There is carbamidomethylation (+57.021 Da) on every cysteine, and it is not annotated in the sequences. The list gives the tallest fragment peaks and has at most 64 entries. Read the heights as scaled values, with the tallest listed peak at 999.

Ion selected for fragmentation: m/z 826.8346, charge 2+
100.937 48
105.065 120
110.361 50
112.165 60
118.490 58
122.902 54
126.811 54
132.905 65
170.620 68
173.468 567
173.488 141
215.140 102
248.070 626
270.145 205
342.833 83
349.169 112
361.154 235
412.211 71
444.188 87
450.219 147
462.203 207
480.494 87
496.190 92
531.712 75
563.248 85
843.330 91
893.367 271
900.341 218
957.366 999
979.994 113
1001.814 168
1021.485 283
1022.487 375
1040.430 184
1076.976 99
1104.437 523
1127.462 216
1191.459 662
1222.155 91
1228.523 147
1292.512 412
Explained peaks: 349.17 y3, 450.22 y4, 843.33 y7, 900.34 y8, 1104.44 y10, 1191.46 y11, 1292.51 y12, 248.07 b2, 361.15 b3, 462.20 b4, 957.37 b9, 563.25 y5-H2O, 893.37 y9-CH4SO, 1040.43 y10-CH4SO, 1127.46 y11-CH4SO, 444.19 b4-H2O, 215.14 LT internal
Top candidate: SCLTSFGGM[Oxidation]DMTSDK
Confidence: 65%
Next best: SCLTSFGGMDM[Oxidation]TSDK (confidence 35%)
Source protein: Small ribosomal subunit protein eS1 (rps1a, B6K2Q6)
Location: 95-109
Organism: Schizosaccharomyces japonicus
Neutral mass: 1651.655 Da

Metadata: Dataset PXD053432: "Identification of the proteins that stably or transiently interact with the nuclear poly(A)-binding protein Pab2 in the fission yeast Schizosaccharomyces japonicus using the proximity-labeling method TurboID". The material is from Schizosaccharomyces japonicus. Cells lysed in RIPA buffer; biotinylated proteins captured on streptavidin beads, trypsin-digested, desalted on SOLAµ plates; label-free nanoLC-MS/MS (Easy-nLC 1200, 60-min C18 gradient) on Orbitrap Fusion; MaxQuant search. Experimental condition: material: vegetative cells; genotype: Pab2-TurboID fusion; treatment: bait: Pab2-TurboID proximity labeling; extract: streptavidin enrichment of biotinylated proteins. Digestion: trypsin. Instrument and fragmentation method: Orbitrap Fusion, HCD.